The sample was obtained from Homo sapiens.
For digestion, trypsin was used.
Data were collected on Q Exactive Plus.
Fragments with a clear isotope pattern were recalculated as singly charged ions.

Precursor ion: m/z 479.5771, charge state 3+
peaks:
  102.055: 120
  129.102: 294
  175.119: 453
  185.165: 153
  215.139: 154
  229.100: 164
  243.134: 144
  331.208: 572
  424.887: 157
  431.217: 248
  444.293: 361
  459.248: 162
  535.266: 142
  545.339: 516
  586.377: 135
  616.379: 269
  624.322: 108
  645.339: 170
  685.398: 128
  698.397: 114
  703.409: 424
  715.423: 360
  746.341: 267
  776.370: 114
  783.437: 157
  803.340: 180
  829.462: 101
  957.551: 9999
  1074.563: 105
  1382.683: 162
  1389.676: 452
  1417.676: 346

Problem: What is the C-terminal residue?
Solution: R = arginine.

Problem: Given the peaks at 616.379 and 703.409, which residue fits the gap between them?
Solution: The distance between the peaks is 87.030, which fits the residue mass of serine (S), 87.032.

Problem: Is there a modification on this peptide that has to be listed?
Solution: Yes, report carbamidomethylation on C2.

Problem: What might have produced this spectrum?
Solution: {"KC(cam)EQSTSATLGVR": 0.99}

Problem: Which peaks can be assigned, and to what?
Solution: 102.055 is immonium E; 175.119 is y1; 331.208 is y3; 444.293 is y4; 545.339 is y5; 616.379 is y6; 685.398 is y7-H2O; 703.409 is y7; 803.340 is b7-H2O

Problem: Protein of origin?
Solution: Inositol hexakisphosphate kinase 1 (IP6K1, Q92551), residues 247 to 259.